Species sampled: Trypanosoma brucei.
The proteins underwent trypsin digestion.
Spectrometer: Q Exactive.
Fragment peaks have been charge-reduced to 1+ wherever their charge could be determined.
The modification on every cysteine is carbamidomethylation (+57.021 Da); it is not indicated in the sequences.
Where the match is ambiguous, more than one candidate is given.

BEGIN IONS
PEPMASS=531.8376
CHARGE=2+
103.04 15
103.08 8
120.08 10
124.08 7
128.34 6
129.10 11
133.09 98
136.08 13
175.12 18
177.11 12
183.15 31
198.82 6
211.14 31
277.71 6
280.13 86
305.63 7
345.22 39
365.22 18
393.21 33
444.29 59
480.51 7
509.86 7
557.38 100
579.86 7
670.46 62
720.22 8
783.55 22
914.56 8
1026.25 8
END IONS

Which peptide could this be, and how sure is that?
[Gln->pyro-Glu]-QAPLLLVGLR
Conf.: 99%
Alternatives: none

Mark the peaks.
175.12 → y1
183.15 → internal PL-CO
211.14 → internal PL
280.13 → b3
345.22 → y3
365.22 → a4
393.21 → b4
444.29 → y4
557.38 → y5
670.46 → y6
783.55 → y7

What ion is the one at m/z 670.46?
m/z 670.46 is due to y6, that is, the last 6 residues (LLVGLR), charge 1+.

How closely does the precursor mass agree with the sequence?
The deviation from the calculated m/z of 531.8371 is +0.9 ppm.

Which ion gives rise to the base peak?
The peak at m/z 557.38 is assigned to y5, which represents the last 5 residues (LVGLR), charge 1+.